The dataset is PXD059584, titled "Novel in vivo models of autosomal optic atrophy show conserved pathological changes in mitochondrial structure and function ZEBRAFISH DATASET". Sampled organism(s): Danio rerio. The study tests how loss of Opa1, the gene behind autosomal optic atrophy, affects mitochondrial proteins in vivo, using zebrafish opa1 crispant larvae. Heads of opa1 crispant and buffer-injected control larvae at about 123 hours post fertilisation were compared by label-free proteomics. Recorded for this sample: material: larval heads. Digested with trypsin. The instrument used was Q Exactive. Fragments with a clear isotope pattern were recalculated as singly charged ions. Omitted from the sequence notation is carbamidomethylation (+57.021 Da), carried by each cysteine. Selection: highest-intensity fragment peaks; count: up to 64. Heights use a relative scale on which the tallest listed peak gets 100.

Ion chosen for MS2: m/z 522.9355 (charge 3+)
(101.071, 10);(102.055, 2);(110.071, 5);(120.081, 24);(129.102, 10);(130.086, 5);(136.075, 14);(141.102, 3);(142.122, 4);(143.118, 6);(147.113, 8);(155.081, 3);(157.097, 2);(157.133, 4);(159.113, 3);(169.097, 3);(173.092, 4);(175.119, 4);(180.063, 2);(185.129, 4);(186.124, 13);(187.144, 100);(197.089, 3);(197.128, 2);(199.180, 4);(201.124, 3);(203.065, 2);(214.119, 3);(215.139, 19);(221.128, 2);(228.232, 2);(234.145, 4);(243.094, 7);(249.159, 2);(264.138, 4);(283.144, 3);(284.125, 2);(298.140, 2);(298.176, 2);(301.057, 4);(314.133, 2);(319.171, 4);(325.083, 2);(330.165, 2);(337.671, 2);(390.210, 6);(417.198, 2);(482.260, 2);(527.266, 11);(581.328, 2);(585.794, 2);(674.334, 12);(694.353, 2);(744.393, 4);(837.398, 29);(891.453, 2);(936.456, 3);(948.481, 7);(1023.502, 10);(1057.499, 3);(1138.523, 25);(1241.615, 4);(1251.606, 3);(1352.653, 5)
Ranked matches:
  TITLDSVYFHAGSR - 0.99
Explained intensity: 65%; Bonds covered: 11 of 13; Protein's organism: Danio rerio; Order not shown by the fragments: T1-I2, G12-S13
Labelled peaks: y1 at 175.12, y3 at 319.17, y4 at 390.21, y5 at 527.27, y5++ at 264.14, y6 at 674.33, y6++ at 337.67, y7 at 837.40, y8 at 936.46, y9 at 1023.50, y10 at 1138.52, y11 at 1251.61, y12 at 1352.65, b2 at 215.14, b2-H2O at 197.13, b3-H2O at 298.18, a2 at 187.14, int(DS) at 203.07, int(TLD) at 330.17, int(TLDS) at 417.20, imm. H at 110.07, imm. F at 120.08, imm. Y at 136.08